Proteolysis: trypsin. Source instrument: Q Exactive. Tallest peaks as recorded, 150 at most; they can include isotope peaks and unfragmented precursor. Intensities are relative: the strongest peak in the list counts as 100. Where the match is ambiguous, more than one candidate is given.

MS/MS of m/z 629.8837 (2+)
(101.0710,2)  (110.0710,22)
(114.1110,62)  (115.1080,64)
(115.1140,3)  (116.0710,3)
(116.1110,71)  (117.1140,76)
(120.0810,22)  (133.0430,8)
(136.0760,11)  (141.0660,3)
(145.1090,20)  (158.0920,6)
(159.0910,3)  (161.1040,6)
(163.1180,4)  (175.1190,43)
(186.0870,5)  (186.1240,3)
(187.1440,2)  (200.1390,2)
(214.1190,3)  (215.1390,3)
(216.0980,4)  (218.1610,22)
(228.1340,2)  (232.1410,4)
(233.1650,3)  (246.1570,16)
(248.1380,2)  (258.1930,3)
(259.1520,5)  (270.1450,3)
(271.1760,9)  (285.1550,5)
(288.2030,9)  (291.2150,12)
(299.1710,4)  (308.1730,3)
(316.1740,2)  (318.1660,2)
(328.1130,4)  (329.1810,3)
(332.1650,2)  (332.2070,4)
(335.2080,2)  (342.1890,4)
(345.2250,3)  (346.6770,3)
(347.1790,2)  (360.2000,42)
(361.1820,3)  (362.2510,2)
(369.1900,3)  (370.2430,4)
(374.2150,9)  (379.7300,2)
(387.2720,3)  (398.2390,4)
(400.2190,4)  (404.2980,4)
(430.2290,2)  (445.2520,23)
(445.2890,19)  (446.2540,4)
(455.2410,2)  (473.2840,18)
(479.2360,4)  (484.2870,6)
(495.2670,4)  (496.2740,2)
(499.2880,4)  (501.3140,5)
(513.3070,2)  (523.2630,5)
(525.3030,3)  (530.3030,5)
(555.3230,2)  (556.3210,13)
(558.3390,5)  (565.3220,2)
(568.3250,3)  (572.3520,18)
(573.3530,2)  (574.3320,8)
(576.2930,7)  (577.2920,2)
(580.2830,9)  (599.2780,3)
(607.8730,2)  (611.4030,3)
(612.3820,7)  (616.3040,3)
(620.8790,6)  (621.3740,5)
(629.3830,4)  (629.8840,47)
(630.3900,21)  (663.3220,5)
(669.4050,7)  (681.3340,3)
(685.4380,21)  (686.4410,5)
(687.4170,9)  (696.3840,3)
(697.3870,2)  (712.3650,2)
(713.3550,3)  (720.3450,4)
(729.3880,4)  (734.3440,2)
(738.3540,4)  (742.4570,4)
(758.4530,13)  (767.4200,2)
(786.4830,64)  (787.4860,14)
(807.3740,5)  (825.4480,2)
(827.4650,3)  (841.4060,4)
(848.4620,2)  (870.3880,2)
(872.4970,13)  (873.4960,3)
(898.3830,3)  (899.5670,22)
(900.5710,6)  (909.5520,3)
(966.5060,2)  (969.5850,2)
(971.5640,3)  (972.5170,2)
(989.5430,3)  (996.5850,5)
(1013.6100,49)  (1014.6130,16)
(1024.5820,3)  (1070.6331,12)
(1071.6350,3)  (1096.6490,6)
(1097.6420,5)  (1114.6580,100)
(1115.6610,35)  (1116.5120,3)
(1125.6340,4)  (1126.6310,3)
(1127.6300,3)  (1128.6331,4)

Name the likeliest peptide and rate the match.
[iTRAQ4plex]-TNITLANVIR
Estimated confidence: confident, 99%
Runners-up: -

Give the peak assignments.
mz,ion
175.1190,y_1
288.2030,y_2
387.2720,y_3
501.3140,y_4
572.3520,y_5
685.4380,y_6
786.4830,y_7
899.5670,y_8
1013.6100,y_9
246.1570,b_1
360.2000,b_2
473.2840,b_3
574.3320,b_4
687.4170,b_5
758.4530,b_6
872.4970,b_7
971.5640,b_8
158.0920,y_1-17
271.1760,y_2-17
370.2430,y_3-17
484.2870,y_4-17
555.3230,y_5-17
996.5850,y_9-17
342.1890,b_2-18
556.3210,b_4-18
669.4050,b_5-18
218.1610,a_1
332.2070,a_2
445.2890,a_3
620.8790,parent-18^2
629.8840,parent^2
186.0870,internal AN
186.1240,internal NV-28
187.1440,internal IT-28
200.1390,internal NI-28
214.1190,internal NV
215.1390,internal IT
228.1340,internal NI
285.1550,internal ANV
299.1710,internal LAN
329.1810,internal NIT
398.2390,internal LANV
400.2190,internal TLAN
145.1090,whole tag
114.1110,reporter
115.1080,reporter
115.1140,reporter
116.1110,reporter
117.1140,reporter
573.3530,y_5 isotope
630.3900,parent^2 isotope
686.4410,y_6 isotope
787.4860,y_7 isotope
873.4960,b_7 isotope
900.5710,y_8 isotope
1014.6130,y_9 isotope